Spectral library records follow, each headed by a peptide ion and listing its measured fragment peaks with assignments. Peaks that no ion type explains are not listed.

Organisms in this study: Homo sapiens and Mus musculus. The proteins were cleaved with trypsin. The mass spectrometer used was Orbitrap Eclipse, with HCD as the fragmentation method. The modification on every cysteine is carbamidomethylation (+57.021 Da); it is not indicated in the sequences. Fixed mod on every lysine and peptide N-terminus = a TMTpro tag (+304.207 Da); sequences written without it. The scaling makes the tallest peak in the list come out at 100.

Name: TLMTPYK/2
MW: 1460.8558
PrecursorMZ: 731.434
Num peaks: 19
136.08 14 immonium Y
305.21 63 whole tag
378.27 9 a1
406.26 54 b1
451.32 68 y1
491.35 10 a2
501.34 12 b2-18
519.35 49 b2
614.38 11 y2
622.39 31 a3
650.39 50 b3
711.44 100 y3
723.44 11 a4
733.42 9 b4-18
751.43 38 b4
812.48 22 y4
943.52 7 y5
1011.55 8 b6
1056.61 6 y6
Conf.: 99%

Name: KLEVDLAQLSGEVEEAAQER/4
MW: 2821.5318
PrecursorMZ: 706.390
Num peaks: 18
145.06 8 int(SG)
175.12 17 y1
274.10 7 int(SGE)
369.26 10 b1(2+)
425.81 11 b2(2+)
490.32 16 b3(2+)
503.26 8 y4
539.86 14 b4(2+)
574.30 13 y5
597.37 100 b5(2+)
653.92 50 b6(2+)
689.43 46 b7(2+)
703.34 17 y6
753.46 34 b8(2+)
832.38 20 y7
931.45 13 y8
1117.51 13 y10
1204.55 17 y11
Conf.: 99%

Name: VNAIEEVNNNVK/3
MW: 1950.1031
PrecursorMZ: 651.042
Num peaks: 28
214.12 2 int(VN)
229.09 7 int(NN)
231.10 3 int(EE-28)
241.08 7 int(EE-18)
243.13 3 int(IE)
259.09 11 int(EE)
305.21 15 whole tag
343.14 4 int(NNN)
376.29 5 a1
404.28 19 b1
451.32 76 y1
518.33 35 b2
550.39 24 y2
561.37 15 a3
589.36 100 b3
647.41 3 y3-17
664.43 10 y3
674.45 8 a4
702.45 47 b4
761.45 4 y4-17
778.47 6 y4
803.50 3 a5
831.49 35 b5
875.49 7 y5-17
892.52 7 y5
932.54 6 a6
960.53 39 b6
1059.60 5 b7
Conf.: 99%

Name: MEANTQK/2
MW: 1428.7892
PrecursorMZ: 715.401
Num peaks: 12
305.21 39 whole tag
408.26 7 a1
436.26 15 b1
451.32 100 y1
565.30 16 b2
636.33 16 b3
680.43 11 y3
750.38 16 b4
794.47 9 y4
851.43 7 b5
865.50 7 y5
979.48 18 b6
Conf.: 99%

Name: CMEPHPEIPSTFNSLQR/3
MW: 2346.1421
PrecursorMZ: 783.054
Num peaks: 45
120.08 3 immonium F
175.12 13 y1
199.11 23 int(EP-28)
207.12 31 int(PH-28)
227.10 49 int(EP)
235.12 28 int(PH)
261.09 3 int(ME)
268.13 7 int(PST-18)
286.14 3 int(PST)
286.15 5 y2-17
303.18 3 y2
305.21 6 whole tag
340.19 8 int(PEI)
363.17 3 int(TFN)
416.26 3 y3
437.25 7 a1
461.21 4 int(EPHP)
465.25 51 b1
480.22 15 b5(2+)
503.29 6 y4
547.25 5 int(PSTFN)
568.29 11 a2
593.27 11 b7(2+)
596.29 38 b2
600.31 4 y5-17
617.34 6 y5
634.28 3 int(PSTFNS)
697.33 24 a3
725.33 100 b3
747.37 4 y6-17
764.40 8 y6
822.38 15 b4
865.45 7 y7
931.45 8 a5
952.48 11 y8
959.44 12 b5
1031.53 7 y9-18
1032.51 10 y9-17
1049.54 89 y9
1162.62 19 y10
1291.66 7 y11
1370.70 4 y12-18
1371.70 4 y12-17
1388.72 48 y12
1622.83 5 y14
Conf.: 99%